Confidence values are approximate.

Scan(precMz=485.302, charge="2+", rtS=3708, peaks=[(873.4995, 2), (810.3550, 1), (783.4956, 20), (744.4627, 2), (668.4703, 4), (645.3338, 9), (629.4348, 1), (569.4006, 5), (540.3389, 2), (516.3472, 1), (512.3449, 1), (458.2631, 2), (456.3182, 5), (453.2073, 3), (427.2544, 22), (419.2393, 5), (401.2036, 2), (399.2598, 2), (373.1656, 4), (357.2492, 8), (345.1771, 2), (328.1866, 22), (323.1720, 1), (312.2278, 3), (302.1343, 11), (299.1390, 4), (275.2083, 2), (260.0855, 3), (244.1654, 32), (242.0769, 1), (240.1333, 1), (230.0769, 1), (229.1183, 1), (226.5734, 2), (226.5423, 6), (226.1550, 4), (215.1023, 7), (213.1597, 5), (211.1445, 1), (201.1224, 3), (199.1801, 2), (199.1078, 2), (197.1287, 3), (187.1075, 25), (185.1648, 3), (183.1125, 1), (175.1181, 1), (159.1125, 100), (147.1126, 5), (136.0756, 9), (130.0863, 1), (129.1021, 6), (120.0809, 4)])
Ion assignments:
147.1126,y1
244.1654,y2
357.2492,y3
456.3182,y4
569.4006,y5
668.4703,y6
783.4956,y7
187.1075,b2
302.1343,b3
401.2036,b4
129.1021,y1-18
130.0863,y1-17
226.1550,y2-18
159.1125,a2
185.1648,internal VI-28
211.1445,internal LP
213.1597,internal VI
215.1023,internal VD
312.2278,internal VIV
328.1866,internal DVI
427.2544,internal VDVI
Match: SVDVIVLPK (prob. 99%)
Mods: none
Backbone bonds with an ion: 7 of 8
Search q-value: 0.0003
From protein: Uncharacterized protein (Ferpe_1037, H9UCA1)
Species: Fervidobacterium pennivorans
Further peaks fit a co-eluting peptide: QLNDIEDLIQKK (3+), giving y2 275.2083, y4 516.3472, y5 629.4348, y6 744.4627, y7 873.4995

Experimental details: Sample from Fervidobacterium pennivorans DSM 9078. Sample conditions: strain: DSM 9078; genome: CP003260. Proteolysis was carried out with trypsin. Measured on Orbitrap Exploris 480.